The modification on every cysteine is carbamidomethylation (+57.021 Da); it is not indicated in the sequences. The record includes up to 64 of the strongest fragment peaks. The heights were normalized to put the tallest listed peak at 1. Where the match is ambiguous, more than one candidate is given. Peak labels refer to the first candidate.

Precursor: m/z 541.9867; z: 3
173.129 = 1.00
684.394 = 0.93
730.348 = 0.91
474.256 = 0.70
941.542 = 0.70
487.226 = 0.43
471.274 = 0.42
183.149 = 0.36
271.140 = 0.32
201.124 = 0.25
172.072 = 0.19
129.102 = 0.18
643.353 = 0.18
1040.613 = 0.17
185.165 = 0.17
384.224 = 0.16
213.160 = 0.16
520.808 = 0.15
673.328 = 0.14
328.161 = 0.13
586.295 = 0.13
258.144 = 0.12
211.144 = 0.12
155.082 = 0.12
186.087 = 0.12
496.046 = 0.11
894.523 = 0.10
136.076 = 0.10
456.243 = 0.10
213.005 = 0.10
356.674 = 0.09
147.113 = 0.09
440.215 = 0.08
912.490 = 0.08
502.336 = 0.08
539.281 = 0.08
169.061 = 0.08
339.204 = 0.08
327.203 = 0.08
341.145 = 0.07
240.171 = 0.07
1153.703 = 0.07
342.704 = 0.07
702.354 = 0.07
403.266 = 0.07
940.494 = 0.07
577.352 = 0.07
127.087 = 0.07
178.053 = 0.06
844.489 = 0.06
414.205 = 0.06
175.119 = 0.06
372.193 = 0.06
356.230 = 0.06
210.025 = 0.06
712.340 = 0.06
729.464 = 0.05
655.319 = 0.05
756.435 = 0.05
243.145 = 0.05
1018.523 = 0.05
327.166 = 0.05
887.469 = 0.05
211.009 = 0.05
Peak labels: y1 +K = 147.113; y3 +KQ = 403.266; y4 +V = 502.336; y6 +QV = 729.464; y7 +D = 844.489; y8 +P = 941.542; y8^2 = 471.274; y9 +V = 1040.613; y9^2 = 520.808; y10 +I = 1153.703; y10^2 = 577.352; b2 +SL = 201.124; b3 +G = 258.144; b4 +N = 372.193; y1-H2O = 129.102; a2 = 173.129; int. GNV = 271.140; int. NVI = 327.203; int. PDQ = 341.145; int. VKQ = 356.230; int. LGNV = 384.224; int. VPDQ = 440.215; int. PDQVV = 539.281
Call: SLGNVIVPDQVVKQK, probability 0.99
Elemental formula: C72H126N20O22 | Mass error: +1.7 ppm | Matched intensity: 40% | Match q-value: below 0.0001 | Residues whose order the peaks leave open: S1-L2, Q10-V11, K13-Q14
Probably co-isolated: RSGADVSGPIPLPTEK, charge 3, m/z 541.96; its peaks: y4 = 474.256; b5 = 487.226; b6 = 586.295; b7 = 673.328; y6 = 684.394; b8 = 730.348

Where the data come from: The sample derives from Staphylococcus aureus. Sample details: material: cytoplasmic proteins; method: label-free nanoLC-MS/MS. The digest was prepared with trypsin.